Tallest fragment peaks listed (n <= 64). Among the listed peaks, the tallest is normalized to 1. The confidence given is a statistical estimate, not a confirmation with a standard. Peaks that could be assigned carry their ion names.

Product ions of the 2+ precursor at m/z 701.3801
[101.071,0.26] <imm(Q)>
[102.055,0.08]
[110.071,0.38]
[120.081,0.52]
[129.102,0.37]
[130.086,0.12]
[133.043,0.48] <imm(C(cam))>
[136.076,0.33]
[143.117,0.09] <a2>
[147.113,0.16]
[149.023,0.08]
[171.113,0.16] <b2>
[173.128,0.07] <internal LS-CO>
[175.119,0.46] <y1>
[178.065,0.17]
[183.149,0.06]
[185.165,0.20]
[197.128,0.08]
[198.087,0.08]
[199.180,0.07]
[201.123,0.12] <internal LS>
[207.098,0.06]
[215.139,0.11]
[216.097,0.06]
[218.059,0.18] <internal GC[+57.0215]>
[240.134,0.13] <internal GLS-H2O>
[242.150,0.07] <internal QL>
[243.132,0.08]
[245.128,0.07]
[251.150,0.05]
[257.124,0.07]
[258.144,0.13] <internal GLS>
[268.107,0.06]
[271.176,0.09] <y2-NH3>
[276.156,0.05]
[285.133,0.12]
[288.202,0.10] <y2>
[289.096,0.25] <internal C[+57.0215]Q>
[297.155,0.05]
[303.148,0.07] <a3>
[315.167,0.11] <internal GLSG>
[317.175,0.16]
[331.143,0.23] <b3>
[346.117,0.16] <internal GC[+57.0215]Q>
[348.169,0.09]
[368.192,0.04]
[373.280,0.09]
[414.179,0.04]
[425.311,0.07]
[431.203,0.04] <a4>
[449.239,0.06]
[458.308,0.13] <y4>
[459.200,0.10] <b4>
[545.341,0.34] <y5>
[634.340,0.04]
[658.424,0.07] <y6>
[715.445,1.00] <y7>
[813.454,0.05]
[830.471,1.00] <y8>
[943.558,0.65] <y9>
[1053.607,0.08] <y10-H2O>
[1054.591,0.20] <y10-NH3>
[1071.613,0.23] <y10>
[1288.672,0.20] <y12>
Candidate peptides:
1) IGC[+57.0215]QLDGLSGLLR (prob. 0.99)
Elemental formula: C59H104N18O19S | Calculated monoisotopic mass: 1400.7446 Da | Bond coverage: 11 of 12 | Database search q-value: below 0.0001 | Observed mass: 1400.746 Da

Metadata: Sample organism: Schistosoma mansoni. Sample conditions: material: male head; time: adult, 45 days after mouse infection; sex: male. Digestion enzyme: trypsin.